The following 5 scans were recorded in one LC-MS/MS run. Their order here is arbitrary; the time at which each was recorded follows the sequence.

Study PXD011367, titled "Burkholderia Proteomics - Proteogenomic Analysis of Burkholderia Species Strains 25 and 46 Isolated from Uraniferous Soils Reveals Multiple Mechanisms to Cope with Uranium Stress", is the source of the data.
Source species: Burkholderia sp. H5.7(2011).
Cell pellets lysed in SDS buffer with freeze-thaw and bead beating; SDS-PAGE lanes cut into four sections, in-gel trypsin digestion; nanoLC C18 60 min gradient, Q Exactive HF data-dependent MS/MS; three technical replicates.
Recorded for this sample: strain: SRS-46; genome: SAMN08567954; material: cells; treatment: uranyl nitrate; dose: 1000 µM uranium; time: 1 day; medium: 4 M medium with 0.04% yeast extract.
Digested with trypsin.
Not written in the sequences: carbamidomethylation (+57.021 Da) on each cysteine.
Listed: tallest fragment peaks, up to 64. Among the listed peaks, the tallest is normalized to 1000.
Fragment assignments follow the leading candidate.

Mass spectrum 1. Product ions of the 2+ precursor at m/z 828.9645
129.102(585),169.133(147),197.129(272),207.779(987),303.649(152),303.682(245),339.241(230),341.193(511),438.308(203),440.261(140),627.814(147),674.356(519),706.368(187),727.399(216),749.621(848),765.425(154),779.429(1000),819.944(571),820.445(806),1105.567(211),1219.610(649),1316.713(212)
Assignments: 341.193 (y3) | 440.261 (y4) | 706.368 (y6) | 1105.567 (y10) | 1219.610 (y11) | 674.356 (y12^2+) | 779.429 (y14^2+) | 197.129 (b2) | 438.308 (b4) | 1316.713 (b12) | 727.399 (b13^2+) | 129.102 (y1-H2O) | 169.133 (a2) | 820.445 (parent-NH3^2+) | 339.241 (int. PLK)
Interpretation: VPLKNGTLQHEVHGK (secure)
Recorded at 26.1 min

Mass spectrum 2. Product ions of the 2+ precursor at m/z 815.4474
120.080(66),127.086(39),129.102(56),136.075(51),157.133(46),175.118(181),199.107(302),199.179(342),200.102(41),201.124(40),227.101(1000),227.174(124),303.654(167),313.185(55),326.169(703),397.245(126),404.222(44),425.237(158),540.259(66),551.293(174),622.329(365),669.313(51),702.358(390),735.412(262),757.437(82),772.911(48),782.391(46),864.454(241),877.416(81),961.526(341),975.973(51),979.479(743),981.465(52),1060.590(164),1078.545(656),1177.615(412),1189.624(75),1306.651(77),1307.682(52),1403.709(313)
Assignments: 175.118 (y1) | 404.222 (y3) | 551.293 (y4) | 622.329 (y5) | 735.412 (y6) | 864.454 (y7) | 979.479 (y8) | 1078.545 (y9) | 1177.615 (y10) | 1306.651 (y11) | 1403.709 (y12) | 702.358 (y12^2+) | 227.174 (b2) | 199.179 (a2) | 199.107 (int. PE-CO) | 227.101 (int. PE) | 326.169 (int. PEV) | 425.237 (int. PEVV) | 120.080 (imm. F)
Interpretation: LIPEVVDEIAFQTR (secure)
Recorded at 51.0 min

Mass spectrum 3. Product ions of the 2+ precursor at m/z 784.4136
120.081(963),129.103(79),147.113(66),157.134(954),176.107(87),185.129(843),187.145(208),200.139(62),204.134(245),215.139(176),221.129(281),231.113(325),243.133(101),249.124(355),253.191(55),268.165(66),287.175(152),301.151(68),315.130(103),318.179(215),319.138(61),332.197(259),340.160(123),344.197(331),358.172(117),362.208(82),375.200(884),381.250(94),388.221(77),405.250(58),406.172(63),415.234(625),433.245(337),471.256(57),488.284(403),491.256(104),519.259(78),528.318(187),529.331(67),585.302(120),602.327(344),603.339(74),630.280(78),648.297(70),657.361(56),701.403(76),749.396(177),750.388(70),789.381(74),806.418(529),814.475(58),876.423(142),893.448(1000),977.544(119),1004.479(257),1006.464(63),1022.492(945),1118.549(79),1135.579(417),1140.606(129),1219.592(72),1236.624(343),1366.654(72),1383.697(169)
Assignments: 147.113 (y1) | 204.134 (y2) | 318.179 (y3) | 375.200 (y4) | 488.284 (y5) | 602.327 (y6) | 749.396 (y7) | 806.418 (y8) | 893.448 (y9) | 1022.492 (y10) | 1135.579 (y11) | 1236.624 (y12) | 1383.697 (y13) | 185.129 (b2) | 332.197 (b3) | 433.245 (b4) | 129.103 (y1-H2O) | 301.151 (y3-NH3) | 358.172 (y4-NH3) | 471.256 (y5-NH3) | 585.302 (y6-NH3) | 876.423 (y9-NH3) | 1004.479 (y10-H2O) | 1118.549 (y11-NH3) | 1219.592 (y12-NH3) | 1366.654 (y13-NH3) | 415.234 (b4-H2O) | 528.318 (b5-H2O) | 657.361 (b6-H2O) | 157.134 (a2) | 405.250 (a4) | 187.145 (int. TL-CO) | 215.139 (int. TL) | 221.129 (int. FT-CO) | 231.113 (int. FT-H2O) | 243.133 (int. LE) | 249.124 (int. FT) | 319.138 (int. GFN) | 344.197 (int. IFT-H2O) | 362.208 (int. IFT) | 406.172 (int. SGFN) | 120.081 (imm. F)
Interpretation: AIFTLESGFNIGNGK (secure)
Further peaks fit a co-eluting peptide: AENIYYIGDLIQR [z=2] - 315.130 (b3) | 814.475 (y7) | 977.544 (y8) | 1140.606 (y9)
Recorded at 47.3 min

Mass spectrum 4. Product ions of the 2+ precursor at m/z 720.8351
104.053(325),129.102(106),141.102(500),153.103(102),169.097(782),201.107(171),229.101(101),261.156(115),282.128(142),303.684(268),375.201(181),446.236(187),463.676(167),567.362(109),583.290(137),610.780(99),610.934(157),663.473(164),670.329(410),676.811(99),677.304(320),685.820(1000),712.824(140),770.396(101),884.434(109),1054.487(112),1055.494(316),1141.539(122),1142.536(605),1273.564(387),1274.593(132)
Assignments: 261.156 (y2) | 375.201 (y3) | 446.236 (y4) | 583.290 (y5) | 670.329 (y6) | 1054.487 (y10) | 1141.539 (y11) | 169.097 (b2) | 129.102 (y1-H2O) | 676.811 (y13-NH3^2+) | 282.128 (b3-H2O) | 141.102 (a2) | 201.107 (int. PM-CO) | 229.101 (int. PM) | 104.053 (imm. M)
Interpretation: APMSGNNVSHANNK (secure)
Recorded at 18.0 min

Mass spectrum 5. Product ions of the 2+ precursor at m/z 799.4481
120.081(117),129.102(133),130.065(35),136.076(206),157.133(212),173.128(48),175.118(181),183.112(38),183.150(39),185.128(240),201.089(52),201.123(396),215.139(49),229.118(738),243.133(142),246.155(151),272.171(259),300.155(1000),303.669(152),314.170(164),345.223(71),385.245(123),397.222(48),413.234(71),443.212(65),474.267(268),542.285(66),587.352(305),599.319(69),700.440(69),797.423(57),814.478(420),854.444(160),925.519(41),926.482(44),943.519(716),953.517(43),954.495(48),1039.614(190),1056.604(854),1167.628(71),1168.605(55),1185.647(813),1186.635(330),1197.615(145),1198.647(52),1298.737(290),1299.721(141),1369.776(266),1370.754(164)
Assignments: 175.118 (y1) | 246.155 (y2) | 345.223 (y3) | 474.267 (y4) | 587.352 (y5) | 700.440 (y6) | 814.478 (y7) | 943.519 (y8) | 1056.604 (y9) | 1185.647 (y10) | 1298.737 (y11) | 1369.776 (y12) | 229.118 (b2) | 300.155 (b3) | 413.234 (b4) | 542.285 (b5) | 925.519 (y8-H2O) | 926.482 (y8-NH3) | 1167.628 (y10-H2O) | 1168.605 (y10-NH3) | 201.123 (a2) | 385.245 (a4) | 157.133 (int. AL-CO) | 185.128 (int. AL) | 201.089 (int. EA) | 215.139 (int. LE-CO) | 243.133 (int. LE) | 314.170 (int. EAL) | 443.212 (int. EALE)
Interpretation: VEALELENLIEVAR (secure)
Recorded at 52.9 min